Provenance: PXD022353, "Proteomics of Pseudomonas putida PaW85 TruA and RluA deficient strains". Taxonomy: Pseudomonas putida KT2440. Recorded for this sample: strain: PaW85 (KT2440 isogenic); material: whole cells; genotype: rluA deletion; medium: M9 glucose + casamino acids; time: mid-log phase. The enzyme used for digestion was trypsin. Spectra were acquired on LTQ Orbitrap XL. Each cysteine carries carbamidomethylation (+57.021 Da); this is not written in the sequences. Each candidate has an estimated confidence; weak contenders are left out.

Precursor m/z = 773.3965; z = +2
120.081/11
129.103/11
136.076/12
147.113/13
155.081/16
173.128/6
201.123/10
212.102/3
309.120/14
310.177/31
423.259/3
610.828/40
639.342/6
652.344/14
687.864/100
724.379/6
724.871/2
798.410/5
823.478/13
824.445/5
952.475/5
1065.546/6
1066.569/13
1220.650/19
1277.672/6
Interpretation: GNPGPGGWGVLMIYK
Certainty: 0.99
PTMs: none
Elemental formula: C72H108N18O18S
Theoretical neutral mass: 1544.7810 Da
Precursor mass error: -1.6 ppm
Cleavages seen: 8 of 14
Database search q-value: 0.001
Neutral mass: 1544.778 Da
Ions assigned:
- 129.103: y1-18
- 136.076: imm(Y)
- 147.113: y1
- 155.081: PG internal
- 212.102: NP internal
- 309.120: b4-17
- 310.177: y2
- 423.259: y3
- 610.828: y11(2+)
- 639.342: y12(2+)
- 687.864: y13(2+)
- 823.478: y7
- 1066.569: y9
- 1220.650: y11
- 1277.672: y12